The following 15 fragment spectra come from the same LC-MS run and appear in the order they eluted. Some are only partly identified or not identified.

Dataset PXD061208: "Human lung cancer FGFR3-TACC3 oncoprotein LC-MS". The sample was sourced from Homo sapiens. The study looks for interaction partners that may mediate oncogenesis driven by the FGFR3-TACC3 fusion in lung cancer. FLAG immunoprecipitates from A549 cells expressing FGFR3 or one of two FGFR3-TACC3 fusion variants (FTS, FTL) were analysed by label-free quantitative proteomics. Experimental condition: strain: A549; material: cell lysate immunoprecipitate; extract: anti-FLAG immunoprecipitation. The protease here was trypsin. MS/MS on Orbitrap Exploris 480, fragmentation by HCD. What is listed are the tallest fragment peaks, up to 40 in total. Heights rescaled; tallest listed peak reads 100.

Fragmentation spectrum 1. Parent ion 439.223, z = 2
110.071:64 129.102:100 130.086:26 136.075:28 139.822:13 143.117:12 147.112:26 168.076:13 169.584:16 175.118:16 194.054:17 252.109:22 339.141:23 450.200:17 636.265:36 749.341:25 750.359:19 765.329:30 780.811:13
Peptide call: KLADC[+71.0371]EK
Confidence in the match: low, 45%
Other contenders: KIADC[+71.0371]EK (low, 45%)
Explained peaks under the best match:
110.071 64 ?
129.102 100 y1-H2O
130.086 26 y1-NH3
136.075 28 ?
139.822 13 ?
143.117 12 ?
147.112 26 y1
168.076 13 ?
169.584 16 ?
175.118 16 ?
194.054 17 ?
252.109 22 ?
339.141 23 ?
450.200 17 y3
636.265 36 y5
749.341 25 y6
750.359 19 ?
765.329 30 ?
780.811 13 ?

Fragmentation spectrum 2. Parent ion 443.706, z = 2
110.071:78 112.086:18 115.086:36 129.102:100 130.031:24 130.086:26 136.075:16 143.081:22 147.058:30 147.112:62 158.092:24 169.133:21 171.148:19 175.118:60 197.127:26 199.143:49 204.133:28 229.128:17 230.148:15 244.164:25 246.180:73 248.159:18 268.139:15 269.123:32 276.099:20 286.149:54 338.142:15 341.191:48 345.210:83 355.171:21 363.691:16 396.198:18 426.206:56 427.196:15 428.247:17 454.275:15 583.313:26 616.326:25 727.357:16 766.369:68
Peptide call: C[+71.0371]EELHGK
Confidence in the match: high, 90%
Source protein: Transforming acidic coiled-coil-containing protein 3 (TACC3, Q9Y6A5)
Species: Homo sapiens
Explained peaks:
110.071 78 Imm-H
112.086 18 ?
115.086 36 ?
129.102 100 y1-H2O
130.031 24 ?
130.086 26 y1-NH3
136.075 16 ?
143.081 22 ?
147.058 30 a1
147.112 62 y1
158.092 24 ?
169.133 21 ?
171.148 19 ?
175.118 60 ?
197.127 26 ?
199.143 49 ?
204.133 28 y2
229.128 17 ?
230.148 15 ?
244.164 25 ?
246.180 73 ?
248.159 18 ?
268.139 15 ?
269.123 32 ?
276.099 20 a2
286.149 54 ?
338.142 15 ?
341.191 48 y3
345.210 83 ?
355.171 21 ?
363.691 16 ?
396.198 18 ?
426.206 56 ?
427.196 15 ?
428.247 17 ?
454.275 15 y4
583.313 26 y5
616.326 25 ?
727.357 16 ?
766.369 68 ?

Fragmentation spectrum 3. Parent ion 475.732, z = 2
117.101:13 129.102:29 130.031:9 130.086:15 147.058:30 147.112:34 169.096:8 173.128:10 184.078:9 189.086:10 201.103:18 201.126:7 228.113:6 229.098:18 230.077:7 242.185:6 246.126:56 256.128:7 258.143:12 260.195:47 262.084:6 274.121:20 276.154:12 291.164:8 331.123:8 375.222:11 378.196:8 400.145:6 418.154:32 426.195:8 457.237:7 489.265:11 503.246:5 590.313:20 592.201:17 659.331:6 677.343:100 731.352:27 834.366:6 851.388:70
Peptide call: VC[+71.0371]STNDLK
Confidence in the match: high, 90%
Source protein: Poly [ADP-ribose] polymerase 1 (PARP1, P09874)
Species: Homo sapiens
Explained peaks:
117.101 13 ?
129.102 29 y1-H2O
130.031 9 ?
130.086 15 y1-NH3
147.058 30 ?
147.112 34 y1
169.096 8 ?
173.128 10 ?
184.078 9 ?
189.086 10 int ST
201.103 18 ?
201.126 7 ?
228.113 6 ?
229.098 18 ?
230.077 7 int ND
242.185 6 y2-H2O
246.126 56 a2
256.128 7 ?
258.143 12 ?
260.195 47 y2
262.084 6 int C[+71.0371]S
274.121 20 b2
276.154 12 ?
291.164 8 ?
331.123 8 int TND
375.222 11 y3
378.196 8 ?
400.145 6 ?
418.154 32 int STND
426.195 8 y7^2+
457.237 7 ?
489.265 11 y4
503.246 5 ?
590.313 20 y5
592.201 17 ?
659.331 6 y6-H2O
677.343 100 y6
731.352 27 ?
834.366 6 y7-NH3
851.388 70 y7

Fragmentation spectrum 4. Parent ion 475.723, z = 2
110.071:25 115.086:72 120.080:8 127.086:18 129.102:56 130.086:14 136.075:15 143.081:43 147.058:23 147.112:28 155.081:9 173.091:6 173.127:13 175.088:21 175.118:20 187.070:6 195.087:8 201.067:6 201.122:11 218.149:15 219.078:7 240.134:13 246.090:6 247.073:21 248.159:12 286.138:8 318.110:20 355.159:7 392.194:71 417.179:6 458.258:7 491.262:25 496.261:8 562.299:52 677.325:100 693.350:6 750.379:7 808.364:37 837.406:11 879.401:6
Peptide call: AAMDAVC[+71.0371]AK
Confidence in the match: high, 90%
Source protein: N-alpha-acetyltransferase 40 (NAA40, Q86UY6)
Species: Homo sapiens
Explained peaks:
110.071 25 ?
115.086 72 a2
120.080 8 ?
127.086 18 ?
129.102 56 y1-H2O
130.086 14 y1-NH3
136.075 15 ?
143.081 43 b2
147.058 23 ?
147.112 28 y1
155.081 9 ?
173.091 6 ?
173.127 13 ?
175.088 21 ?
175.118 20 ?
187.070 6 int DA
195.087 8 ?
201.067 6 ?
201.122 11 y2-NH3
218.149 15 y2
219.078 7 int MD-CO
240.134 13 ?
246.090 6 int C[+71.0371]A
247.073 21 int MD
248.159 12 ?
286.138 8 int DAV
318.110 20 int AMD
355.159 7 ?
392.194 71 y3
417.179 6 int MDAV
458.258 7 ?
491.262 25 y4
496.261 8 ?
562.299 52 y5
677.325 100 y6
693.350 6 ?
750.379 7 ?
808.364 37 y7
837.406 11 ?
879.401 6 y8

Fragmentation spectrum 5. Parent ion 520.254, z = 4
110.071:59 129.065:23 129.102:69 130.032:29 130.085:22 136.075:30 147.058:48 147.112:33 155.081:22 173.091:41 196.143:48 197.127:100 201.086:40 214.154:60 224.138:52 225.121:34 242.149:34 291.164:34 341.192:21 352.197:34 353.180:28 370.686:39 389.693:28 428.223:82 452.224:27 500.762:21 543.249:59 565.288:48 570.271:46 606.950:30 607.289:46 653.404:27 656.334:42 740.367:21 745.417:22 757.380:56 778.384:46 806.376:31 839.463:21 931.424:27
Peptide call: QLQPSRPGPGEC[+71.0371]TLDHGSK
Confidence in the match: high, 90%
Source protein: Tonsoku-like protein (TONSL, Q96HA7)
Species: Homo sapiens
Explained peaks:
110.071 59 Imm-H
129.065 23 ?
129.102 69 y1-H2O
130.032 29 ?
130.085 22 y1-NH3
136.075 30 ?
147.058 48 ?
147.112 33 y1
155.081 22 int PG
173.091 41 ?
196.143 48 ?
197.127 100 ?
201.086 40 ?
214.154 60 a2
224.138 52 b2-H2O
225.121 34 b2-NH3
242.149 34 b2
291.164 34 y3
341.192 21 int PSR
352.197 34 b3-H2O
353.180 28 b3-NH3
370.686 39 ?
389.693 28 ?
428.223 82 y4
452.224 27 ?
500.762 21 b10-H2O^2+
543.249 59 y5
565.288 48 b11-H2O^2+
570.271 46 y16^3+
606.950 30 ?
607.289 46 ?
653.404 27 ?
656.334 42 y6
740.367 21 ?
745.417 22 ?
757.380 56 y7
778.384 46 ?
806.376 31 y15^2+
839.463 21 ?
931.424 27 y8

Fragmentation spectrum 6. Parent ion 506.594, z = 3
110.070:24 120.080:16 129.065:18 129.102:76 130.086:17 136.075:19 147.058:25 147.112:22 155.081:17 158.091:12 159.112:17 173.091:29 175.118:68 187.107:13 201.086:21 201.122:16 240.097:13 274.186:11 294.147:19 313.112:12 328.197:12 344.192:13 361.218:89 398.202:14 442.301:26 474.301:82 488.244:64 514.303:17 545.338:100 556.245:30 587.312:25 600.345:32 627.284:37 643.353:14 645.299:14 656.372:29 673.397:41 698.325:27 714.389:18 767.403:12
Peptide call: EAC[+71.0371]KAAAEQAISVR
Confidence in the match: high, 90%
Source protein: Exosome complex component 10 (EXOSC10, Q01780)
Species: Homo sapiens
Explained peaks:
110.070 24 ?
120.080 16 ?
129.065 18 ?
129.102 76 ?
130.086 17 ?
136.075 19 ?
147.058 25 ?
147.112 22 ?
155.081 17 ?
158.091 12 y1-NH3
159.112 17 int SV-CO
173.091 29 a2
175.118 68 y1
187.107 13 int SV
201.086 21 b2
201.122 16 int IS
240.097 13 ?
274.186 11 y2
294.147 19 ?
313.112 12 ?
328.197 12 y6-H2O^2+
344.192 13 y3-NH3
361.218 89 y3
398.202 14 ?
442.301 26 ?
474.301 82 y4
488.244 64 ?
514.303 17 ?
545.338 100 y5
556.245 30 ?
587.312 25 ?
600.345 32 ?
627.284 37 b6-H2O
643.353 14 ?
645.299 14 b6
656.372 29 y6-NH3
673.397 41 y6
698.325 27 b7-H2O
714.389 18 ?
767.403 12 ?

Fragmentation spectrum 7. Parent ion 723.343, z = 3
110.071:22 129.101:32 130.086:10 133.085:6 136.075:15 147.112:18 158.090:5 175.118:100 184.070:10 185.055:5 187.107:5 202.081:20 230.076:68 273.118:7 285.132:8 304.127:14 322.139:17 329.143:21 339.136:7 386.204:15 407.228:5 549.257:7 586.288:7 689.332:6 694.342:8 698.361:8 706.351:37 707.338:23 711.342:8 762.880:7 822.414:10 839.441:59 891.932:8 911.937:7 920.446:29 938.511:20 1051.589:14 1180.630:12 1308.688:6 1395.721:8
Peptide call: NDVGGGGSESQELVPRPGGNNK
Confidence in the match: very high, 99%
Elemental formula: C87H142N30O35
Explained intensity: 54%
Source protein: Smad nuclear-interacting protein 1 (SNIP1, Q8TAD8)
Species: Homo sapiens
Residues whose order the peaks leave open: N1-D2, G5-S8, P15-R16, P17-N21
Explained peaks:
110.071 22 ?
129.101 32 y1-H2O
130.086 10 y1-NH3
133.085 6 ?
136.075 15 ?
147.112 18 y1
158.090 5 ?
175.118 100 ?
184.070 10 ?
185.055 5 ?
187.107 5 ?
202.081 20 a2
230.076 68 b2
273.118 7 ?
285.132 8 y6-NH3^2+
304.127 14 ?
322.139 17 ?
329.143 21 b3
339.136 7 ?
386.204 15 ?
407.228 5 ?
549.257 7 ?
586.288 7 y6
689.332 6 ?
694.342 8 ?
698.361 8 y13^2+
706.351 37 ?
707.338 23 ?
711.342 8 ?
762.880 7 y14^2+
822.414 10 y8-NH3
839.441 59 y8
891.932 8 y18^2+
911.937 7 y19-NH3^2+
920.446 29 y19^2+
938.511 20 y9
1051.589 14 y10
1180.630 12 y11
1308.688 6 y12
1395.721 8 y13

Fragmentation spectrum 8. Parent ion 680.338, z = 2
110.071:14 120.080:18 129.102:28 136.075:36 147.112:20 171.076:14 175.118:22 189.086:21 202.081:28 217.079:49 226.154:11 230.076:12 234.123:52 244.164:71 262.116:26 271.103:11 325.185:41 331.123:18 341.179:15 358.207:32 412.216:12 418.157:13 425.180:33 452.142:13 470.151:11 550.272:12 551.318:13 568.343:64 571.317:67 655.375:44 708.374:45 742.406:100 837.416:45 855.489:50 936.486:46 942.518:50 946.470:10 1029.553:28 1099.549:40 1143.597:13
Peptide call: TDNSSLSSPLNPK
Confidence in the match: very high, 99%
Elemental formula: C56H94N16O23
Explained intensity: 59%
Source protein: Tyrosine-protein kinase BAZ1B (BAZ1B, Q9UIG0)
Species: Homo sapiens
Residues whose order the peaks leave open: T1-D2, P9-L10
Explained peaks:
110.071 14 ?
120.080 18 ?
129.102 28 y1-H2O
136.075 36 ?
147.112 20 y1
171.076 14 ?
175.118 22 ?
189.086 21 a2
202.081 28 int NS
217.079 49 b2
226.154 11 y2-H2O
230.076 12 int DN
234.123 52 ?
244.164 71 y2
262.116 26 ?
271.103 11 ?
325.185 41 int PLN
331.123 18 b3
341.179 15 y3-NH3
358.207 32 y3
412.216 12 int SPLN
418.157 13 b4
425.180 33 ?
452.142 13 ?
470.151 11 ?
550.272 12 ?
551.318 13 y5-NH3
568.343 64 y5
571.317 67 ?
655.375 44 y6
708.374 45 ?
742.406 100 y7
837.416 45 ?
855.489 50 y8
936.486 46 ?
942.518 50 y9
946.470 10 ?
1029.553 28 y10
1099.549 40 ?
1143.597 13 y11

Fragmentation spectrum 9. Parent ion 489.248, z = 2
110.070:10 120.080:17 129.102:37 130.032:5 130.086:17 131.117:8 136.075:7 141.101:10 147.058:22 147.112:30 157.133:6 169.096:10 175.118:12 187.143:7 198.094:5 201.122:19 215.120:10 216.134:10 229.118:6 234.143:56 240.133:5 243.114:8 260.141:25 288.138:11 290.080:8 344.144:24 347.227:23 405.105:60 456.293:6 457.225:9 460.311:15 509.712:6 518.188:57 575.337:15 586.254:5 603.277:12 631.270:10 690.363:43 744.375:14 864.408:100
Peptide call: IC[+71.0371]DDLISK
Confidence in the match: high, 90%
Source protein: Transforming acidic coiled-coil-containing protein 3 (TACC3, Q9Y6A5)
Species: Homo sapiens
Explained peaks:
110.070 10 ?
120.080 17 ?
129.102 37 y1-H2O
130.032 5 ?
130.086 17 y1-NH3
131.117 8 ?
136.075 7 ?
141.101 10 ?
147.058 22 ?
147.112 30 y1
157.133 6 ?
169.096 10 ?
175.118 12 ?
187.143 7 ?
198.094 5 ?
201.122 19 int IS
215.120 10 ?
216.134 10 y2-H2O
229.118 6 int DL
234.143 56 y2
240.133 5 ?
243.114 8 ?
260.141 25 a2
288.138 11 b2
290.080 8 int C[+71.0371]D
344.144 24 int DDL
347.227 23 y3
405.105 60 int C[+71.0371]DD
456.293 6 ?
457.225 9 int DDLI
460.311 15 y4
509.712 6 ?
518.188 57 b4
575.337 15 y5
586.254 5 ?
603.277 12 a5
631.270 10 b5
690.363 43 y6
744.375 14 ?
864.408 100 y7

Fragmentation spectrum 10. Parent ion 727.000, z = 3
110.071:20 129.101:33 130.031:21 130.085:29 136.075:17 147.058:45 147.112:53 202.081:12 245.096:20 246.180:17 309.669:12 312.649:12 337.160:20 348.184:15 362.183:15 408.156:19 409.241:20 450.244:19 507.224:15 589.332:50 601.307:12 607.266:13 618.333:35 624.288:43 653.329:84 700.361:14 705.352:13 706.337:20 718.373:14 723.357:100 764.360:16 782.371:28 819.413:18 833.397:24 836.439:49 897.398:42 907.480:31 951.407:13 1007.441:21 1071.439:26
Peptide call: QAHLC[+71.0371]VLASNC[+71.0371]DEPM[+15.9949]YVK
Confidence in the match: high, 90%
Source protein: Small ribosomal subunit protein eS12 (RPS12, P25398)
Species: Homo sapiens
Explained peaks:
110.071 20 Imm-H
129.101 33 y1-H2O
130.031 21 ?
130.085 29 y1-NH3
136.075 17 Imm-Y
147.058 45 ?
147.112 53 y1
202.081 12 int SN
245.096 20 int PM[+15.9949]
246.180 17 y2
309.669 12 ?
312.649 12 b5^2+
337.160 20 b3
348.184 15 ?
362.183 15 b6^2+
408.156 19 int PM[+15.9949]Y
409.241 20 y3
450.244 19 b4
507.224 15 int PM[+15.9949]YV
589.332 50 y5-CH4SO
601.307 12 ?
607.266 13 b5-NH3
618.333 35 ?
624.288 43 b5
653.329 84 y5
700.361 14 ?
705.352 13 b6-H2O
706.337 20 b6-NH3
718.373 14 y6-CH4SO
723.357 100 b6
764.360 16 y6-H2O
782.371 28 y6
819.413 18 b7-NH3
833.397 24 y7-CH4SO
836.439 49 b7
897.398 42 y7
907.480 31 b8
951.407 13 ?
1007.441 21 y8-CH4SO
1071.439 26 y8

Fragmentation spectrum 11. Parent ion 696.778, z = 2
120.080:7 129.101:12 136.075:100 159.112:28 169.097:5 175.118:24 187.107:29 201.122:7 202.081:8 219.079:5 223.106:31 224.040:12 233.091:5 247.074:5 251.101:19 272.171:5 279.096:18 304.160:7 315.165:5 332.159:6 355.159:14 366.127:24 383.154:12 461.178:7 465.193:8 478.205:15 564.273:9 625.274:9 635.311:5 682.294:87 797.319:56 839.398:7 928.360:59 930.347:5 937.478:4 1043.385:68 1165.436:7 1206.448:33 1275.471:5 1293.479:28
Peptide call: VSYDMDGFC[+71.0371]ER
Confidence in the match: high, 90%
Source protein: Unconventional myosin-Ie (MYO1E, Q12965)
Species: Homo sapiens
Explained peaks:
120.080 7 Imm-F
129.101 12 ?
136.075 100 Imm-Y
159.112 28 a2
169.097 5 b2-H2O
175.118 24 y1
187.107 29 b2
201.122 7 ?
202.081 8 ?
219.079 5 int DM-CO
223.106 31 int SY-CO
224.040 12 ?
233.091 5 int SY-H2O
247.074 5 int DM
251.101 19 int SY
272.171 5 ?
279.096 18 int YD
304.160 7 y2
315.165 5 ?
332.159 6 b3-H2O
355.159 14 ?
366.127 24 int SYD
383.154 12 ?
461.178 7 y3-NH3
465.193 8 b4
478.205 15 y3
564.273 9 ?
625.274 9 y4
635.311 5 ?
682.294 87 y5
797.319 56 y6
839.398 7 ?
928.360 59 y7
930.347 5 ?
937.478 4 ?
1043.385 68 y8
1165.436 7 ?
1206.448 33 y9
1275.471 5 y10-H2O
1293.479 28 y10

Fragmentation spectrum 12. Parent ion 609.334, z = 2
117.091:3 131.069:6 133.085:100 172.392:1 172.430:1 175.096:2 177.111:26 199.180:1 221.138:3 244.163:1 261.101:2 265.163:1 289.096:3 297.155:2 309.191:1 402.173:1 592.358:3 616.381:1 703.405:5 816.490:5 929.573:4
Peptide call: NC[+71.0371]IISLVTQR
Confidence in the match: high, 90%
Source protein: Exosome complex component RRP4 (EXOSC2, Q13868)
Species: Homo sapiens
Explained peaks:
117.091 3 ?
131.069 6 ?
133.085 100 ?
172.392 1 ?
172.430 1 ?
175.096 2 ?
177.111 26 ?
199.180 1 ?
221.138 3 ?
244.163 1 ?
261.101 2 a2
265.163 1 ?
289.096 3 b2
297.155 2 ?
309.191 1 ?
402.173 1 ?
592.358 3 ?
616.381 1 y5
703.405 5 y6
816.490 5 y7
929.573 4 y8

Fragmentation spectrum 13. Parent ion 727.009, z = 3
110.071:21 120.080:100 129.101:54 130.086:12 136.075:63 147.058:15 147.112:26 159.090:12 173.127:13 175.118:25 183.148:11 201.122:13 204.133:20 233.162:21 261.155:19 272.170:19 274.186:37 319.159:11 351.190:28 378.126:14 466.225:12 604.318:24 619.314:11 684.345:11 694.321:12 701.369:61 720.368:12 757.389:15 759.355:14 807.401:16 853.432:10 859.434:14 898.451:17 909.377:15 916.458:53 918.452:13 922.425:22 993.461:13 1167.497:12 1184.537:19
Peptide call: FINPIQNGQC[+71.0371]ADSTMVDVR
Confidence in the match: high, 90%
Source protein: Transcriptional regulator ATRX (ATRX, P46100)
Species: Homo sapiens
Explained peaks:
110.071 21 ?
120.080 100 Imm-F
129.101 54 ?
130.086 12 ?
136.075 63 ?
147.058 15 ?
147.112 26 ?
159.090 12 ?
173.127 13 ?
175.118 25 y1
183.148 11 ?
201.122 13 ?
204.133 20 ?
233.162 21 a2
261.155 19 b2
272.170 19 ?
274.186 37 y2
319.159 11 ?
351.190 28 ?
378.126 14 ?
466.225 12 ?
604.318 24 ?
619.314 11 y5
684.345 11 ?
694.321 12 ?
701.369 61 ?
720.368 12 y6
757.389 15 ?
759.355 14 ?
807.401 16 y7
853.432 10 ?
859.434 14 ?
898.451 17 ?
909.377 15 ?
916.458 53 ?
918.452 13 ?
922.425 22 y8
993.461 13 y9
1167.497 12 y10
1184.537 19 ?
Probable co-eluting peptide: FGQAATM(ox)EGIGAIGGTPPAFNR [z=3] - y5 = 604.32, y6 = 701.37, y8 = 859.43, b9 = 909.38, y9 = 916.46

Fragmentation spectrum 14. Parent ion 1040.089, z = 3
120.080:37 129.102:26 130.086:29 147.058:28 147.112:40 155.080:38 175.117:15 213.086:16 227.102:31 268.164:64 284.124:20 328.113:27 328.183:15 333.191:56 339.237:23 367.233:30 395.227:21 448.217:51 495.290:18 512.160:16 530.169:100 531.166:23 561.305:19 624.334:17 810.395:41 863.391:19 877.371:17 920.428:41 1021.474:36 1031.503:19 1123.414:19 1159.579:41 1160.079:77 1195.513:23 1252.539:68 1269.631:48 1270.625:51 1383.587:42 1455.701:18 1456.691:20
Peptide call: SEPDDSDPFSFDGPEIMGC[+71.0371]TGC[+71.0371]QIDWK
Confidence in the match: high, 90%
Source protein: Nucleosome assembly protein 1-like 1 (NAP1L1, P55209)
Species: Homo sapiens
Explained peaks:
120.080 37 Imm-F
129.102 26 y1-H2O
130.086 29 y1-NH3
147.058 28 ?
147.112 40 y1
155.080 38 ?
175.117 15 ?
213.086 16 ?
227.102 31 ?
268.164 64 ?
284.124 20 int GPE
328.113 27 int PDD
328.183 15 ?
333.191 56 y2
339.237 23 ?
367.233 30 ?
395.227 21 ?
448.217 51 y3
495.290 18 ?
512.160 16 ?
530.169 100 int PDDSD
531.166 23 ?
561.305 19 y4
624.334 17 ?
810.395 41 ?
863.391 19 ?
877.371 17 ?
920.428 41 y7
1021.474 36 y8
1031.503 19 ?
1123.414 19 ?
1159.579 41 ?
1160.079 77 ?
1195.513 23 y9
1252.539 68 y10
1269.631 48 ?
1270.625 51 ?
1383.587 42 y11
1455.701 18 ?
1456.691 20 ?

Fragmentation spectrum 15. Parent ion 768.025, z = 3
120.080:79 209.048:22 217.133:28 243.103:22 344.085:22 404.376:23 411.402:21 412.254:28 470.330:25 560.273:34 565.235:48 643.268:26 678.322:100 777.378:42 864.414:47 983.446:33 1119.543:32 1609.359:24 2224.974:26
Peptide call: EAPFSEFFLDPGTSVLDTC[+71.0371]R
Confidence in the match: high, 90%
Source protein: Tyrosine--tRNA ligase, mitochondrial (YARS2, Q9Y2Z4)
Species: Homo sapiens
Explained peaks:
120.080 79 Imm-F
209.048 22 ?
217.133 28 ?
243.103 22 ?
344.085 22 ?
404.376 23 ?
411.402 21 ?
412.254 28 ?
470.330 25 ?
560.273 34 y10^2+
565.235 48 y4
643.268 26 b6-H2O
678.322 100 y5
777.378 42 y6
864.414 47 y7
983.446 33 ?
1119.543 32 y10
1609.359 24 ?
2224.974 26 ?